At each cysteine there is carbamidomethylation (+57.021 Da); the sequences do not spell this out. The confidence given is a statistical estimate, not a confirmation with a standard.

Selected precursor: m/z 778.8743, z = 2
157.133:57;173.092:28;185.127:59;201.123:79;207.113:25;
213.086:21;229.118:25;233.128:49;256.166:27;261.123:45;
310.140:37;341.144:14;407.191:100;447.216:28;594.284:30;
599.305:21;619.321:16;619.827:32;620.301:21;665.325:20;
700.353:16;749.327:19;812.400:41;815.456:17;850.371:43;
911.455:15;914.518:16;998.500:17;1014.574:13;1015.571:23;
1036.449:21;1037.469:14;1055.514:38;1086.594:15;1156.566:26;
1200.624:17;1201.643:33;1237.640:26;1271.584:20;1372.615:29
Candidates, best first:
#1 ALTDTGSVFAFGENK [90%]
Intensity explained: 32%; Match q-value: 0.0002; Protein's organism: Cricetulus griseus; Specificity: one end was not made by the enzyme; Residues the ladder does not order: A1-L2, G12-K15
Ion assignments: 157.133 a2 | 185.127 b2 | 447.216 y4 | 594.284 y5 | 665.325 y6 | 812.400 y7 | 911.455 y8 | 998.500 y9 | 1055.514 y10 | 1156.566 y11 | 1271.584 y12 | 1372.615 y13

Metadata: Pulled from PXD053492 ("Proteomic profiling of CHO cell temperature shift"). The sample was obtained from Cricetulus griseus. The sample: strain: CHO-K1 (monoclonal antibody producing); material: cells; medium: SFM-II; treatment: temperature shift to 31 °C. Protein cleavage by trypsin. The peptide ions were fragmented by HCD; the mass spectrometer was Orbitrap Eclipse.